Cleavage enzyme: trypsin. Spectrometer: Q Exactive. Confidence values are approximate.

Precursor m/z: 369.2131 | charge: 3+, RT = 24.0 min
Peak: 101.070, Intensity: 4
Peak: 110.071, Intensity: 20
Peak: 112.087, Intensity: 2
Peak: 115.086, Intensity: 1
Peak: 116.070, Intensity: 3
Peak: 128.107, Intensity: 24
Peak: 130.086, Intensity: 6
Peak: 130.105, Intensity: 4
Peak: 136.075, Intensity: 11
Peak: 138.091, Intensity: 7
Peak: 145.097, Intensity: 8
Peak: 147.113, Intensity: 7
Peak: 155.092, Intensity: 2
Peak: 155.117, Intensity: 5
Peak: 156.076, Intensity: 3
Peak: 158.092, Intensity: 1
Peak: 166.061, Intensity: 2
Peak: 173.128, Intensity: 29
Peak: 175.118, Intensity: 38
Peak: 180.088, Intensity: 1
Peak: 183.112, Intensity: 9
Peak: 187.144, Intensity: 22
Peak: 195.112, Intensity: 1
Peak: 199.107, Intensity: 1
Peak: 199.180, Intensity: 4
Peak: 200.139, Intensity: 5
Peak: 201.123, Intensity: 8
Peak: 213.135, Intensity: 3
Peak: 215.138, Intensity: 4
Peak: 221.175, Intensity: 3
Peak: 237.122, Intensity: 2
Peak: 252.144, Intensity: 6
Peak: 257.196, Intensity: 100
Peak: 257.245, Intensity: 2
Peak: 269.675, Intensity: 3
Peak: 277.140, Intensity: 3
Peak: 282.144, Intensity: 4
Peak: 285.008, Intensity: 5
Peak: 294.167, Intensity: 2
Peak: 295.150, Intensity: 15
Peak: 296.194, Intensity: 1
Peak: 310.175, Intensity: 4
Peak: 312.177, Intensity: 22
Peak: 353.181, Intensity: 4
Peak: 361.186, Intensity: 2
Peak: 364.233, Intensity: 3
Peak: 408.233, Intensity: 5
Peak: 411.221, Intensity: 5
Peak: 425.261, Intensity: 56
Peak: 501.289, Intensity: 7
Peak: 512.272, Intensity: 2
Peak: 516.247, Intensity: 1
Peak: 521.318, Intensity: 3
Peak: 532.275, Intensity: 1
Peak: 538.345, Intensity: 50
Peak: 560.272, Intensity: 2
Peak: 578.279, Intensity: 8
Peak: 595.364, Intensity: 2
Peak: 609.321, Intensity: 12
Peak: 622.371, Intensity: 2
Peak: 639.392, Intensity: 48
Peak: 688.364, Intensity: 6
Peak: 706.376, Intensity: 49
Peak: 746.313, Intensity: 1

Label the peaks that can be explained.
- y1, 147.113
- y2, 310.175
- y3, 411.221
- y4, 512.272
- y5, 609.321
- y6, 706.376
- b2, 201.123
- y1-17, 130.086
- y6-18, 688.364
- b2-18, 183.112
- a2, 173.128
- internal PPTTY, 560.272
- imm(Y), 136.075

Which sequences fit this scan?
VTAKPPTTYK
Conf.: 99%

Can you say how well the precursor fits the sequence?
With a calculated m/z of 369.2132, the error comes to -0.4 ppm.

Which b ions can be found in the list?
b2.